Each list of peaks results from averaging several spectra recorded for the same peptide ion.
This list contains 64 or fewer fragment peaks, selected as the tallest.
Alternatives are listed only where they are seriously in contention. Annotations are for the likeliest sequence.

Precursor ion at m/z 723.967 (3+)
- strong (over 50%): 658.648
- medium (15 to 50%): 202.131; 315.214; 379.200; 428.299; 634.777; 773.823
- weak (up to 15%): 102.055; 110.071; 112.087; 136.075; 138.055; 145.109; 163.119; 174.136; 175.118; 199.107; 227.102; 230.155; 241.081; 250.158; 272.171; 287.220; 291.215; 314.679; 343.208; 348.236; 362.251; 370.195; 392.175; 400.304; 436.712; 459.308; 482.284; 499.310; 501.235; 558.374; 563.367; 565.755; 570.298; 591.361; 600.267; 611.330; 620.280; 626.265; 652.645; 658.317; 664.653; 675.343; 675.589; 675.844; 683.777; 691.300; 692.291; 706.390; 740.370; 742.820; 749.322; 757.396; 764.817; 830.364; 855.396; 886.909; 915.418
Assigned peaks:
* 428.30 = b3
* 315.21 = b2
* 379.20 = y6(2+)
* 202.13 = b1
* 343.21 = y3
* 175.12 = y1
* 706.39 = b5
* 314.68 = y5(2+)
* 250.16 = y4(2+)
* 287.22 = a2
* 400.30 = a3
* 436.71 = y7(2+)
* 591.36 = b4
* 145.11 = tag ion
* 501.24 = y8(2+)
* 174.14 = a1
* 102.06 = immonium E
* 136.08 = immonium Y
* 600.27 = y10-H3PO4(2+)
* 565.76 = y9(2+)
* 563.37 = a4
* 370.20 = y6-H2O(2+)
* 691.30 = precursor-H3PO4(3+)
* 757.40 = y6
* 112.09 = immonium R-NH3
* 499.31 = y4
* 740.37 = y6-NH3
* 482.28 = y4-NH3
* 611.33 = y5-NH3
* 392.18 = internal LYD
Candidate: [iTRAQ4plex]-GLLYDS[Phospho]S[Phospho]EEDEERPAR
Confidence in the match: 99%
Backbone bonds with an ion: 13 of 15
Order not shown by the fragments: P14-A15

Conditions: Source organism: Mus musculus. The fragmentation method was HCD.